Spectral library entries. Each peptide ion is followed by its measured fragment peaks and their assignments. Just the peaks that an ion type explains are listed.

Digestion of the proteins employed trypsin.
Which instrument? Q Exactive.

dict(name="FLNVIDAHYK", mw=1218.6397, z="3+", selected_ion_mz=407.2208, mz_array=[110.072, 120.081, 129.103, 130.087, 136.076, 147.113, 200.141, 209.104, 228.135, 233.165, 261.160, 273.133, 301.130, 310.177, 324.129, 437.213, 447.236, 518.272, 633.296, 746.379], intensity_array=[25, 100, 13, 6, 31, 14, 1, 2, 7, 15, 5, 2, 2, 21, 8, 3, 1, 3, 9, 9], label=["immonium H", "immonium F", "y1-H2O+", "y1-NH3+", "immonium Y", "y1+", "LN-CO internal", "AH internal", "LN internal", "a2+", "b2+", "HY-CO internal", "HY internal", "y2+", "DAH internal", "IDAH internal", "y3+", "y4+", "y5+", "y6+"])
Confidence in the match: very strong, 99%

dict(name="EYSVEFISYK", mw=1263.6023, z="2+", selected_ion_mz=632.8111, mz_array=[102.056, 120.081, 130.087, 136.076, 147.113, 265.119, 275.104, 310.177, 316.152, 362.134, 397.208, 510.291, 657.359, 786.404], intensity_array=[13, 48, 11, 100, 23, 57, 8, 9, 11, 9, 54, 8, 26, 15], label=["a1+", "immonium F", "y1-NH3+", "immonium Y", "y1+", "a2+", "b2-H2O+", "y2+", "SVE internal", "b3-H2O+", "y3+", "y4+", "y5+", "y6+"])
Confidence in the match: very strong, 99%

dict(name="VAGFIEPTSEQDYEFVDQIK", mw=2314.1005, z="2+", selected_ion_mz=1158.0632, mz_array=[120.081, 129.103, 136.076, 143.119, 147.113, 171.113, 177.103, 181.097, 199.108, 205.098, 228.135, 243.134, 244.094, 260.197, 276.135, 293.114, 318.183, 343.161, 347.209, 357.177, 370.246, 371.232, 375.204, 388.255, 389.219, 415.186, 503.285, 543.243, 602.352, 658.273, 749.421, 878.459, 1041.533, 1500.681, 1698.792], intensity_array=[97, 6, 11, 22, 16, 56, 25, 8, 10, 16, 100, 19, 22, 10, 58, 9, 23, 10, 98, 15, 11, 16, 45, 12, 25, 14, 35, 22, 21, 26, 42, 13, 31, 20, 64], label=["immonium F", "y1-H2O+", "immonium Y", "a2+", "y1+", "b2+", "GF-CO internal", "PT-H2O internal", "PT internal", "GF internal", "b3+", "IE internal", "QD internal", "y2+", "AGF internal", "YE internal", "GFI internal", "VDQ internal", "a4+", "DQI internal", "y3-H2O+", "y3-NH3+", "b4+", "y3+", "AGFI internal", "EPTS internal", "y4+", "PTSEQ internal", "y5+", "PTSEQD internal", "y6+", "y7+", "y8+", "y12+", "y14+"])
Confidence in the match: very strong, 99%

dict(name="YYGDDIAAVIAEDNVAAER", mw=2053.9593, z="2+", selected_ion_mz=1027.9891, mz_array=[136.076, 175.120, 185.129, 201.123, 221.092, 229.119, 242.150, 256.166, 288.084, 299.140, 327.135, 329.145, 336.120, 355.236, 358.171, 359.119, 371.193, 375.200, 384.157, 401.168, 446.237, 451.146, 499.182, 545.303, 596.200, 614.212, 659.349, 774.377, 851.349, 903.418, 974.460, 1087.538, 1186.608, 1257.651, 1328.678, 1329.692, 1441.755], intensity_array=[80, 31, 2, 6, 5, 4, 7, 2, 8, 48, 11, 2, 9, 2, 2, 4, 5, 7, 3, 4, 10, 30, 6, 3, 7, 12, 52, 20, 3, 13, 57, 100, 54, 60, 33, 43, 11], label=["immonium Y", "y1+", "IA internal", "DI-CO internal", "YG internal", "DI internal", "AAV internal", "IAA internal", "GDD internal", "a2+", "b2+", "DNV internal", "YGD internal", "IAAV internal", "y3-NH3+", "EDN internal", "DIAA internal", "y3+", "b3+", "GDDI internal", "y4+", "YGDD internal", "b4+", "y5+", "b5-H2O+", "b5+", "y6+", "y7+", "b8-H2O+", "y8+", "y9+", "y10+", "y11+", "y12+", "y13+", "y13+ M+1", "y14+"])
Confidence in the match: very strong, 99%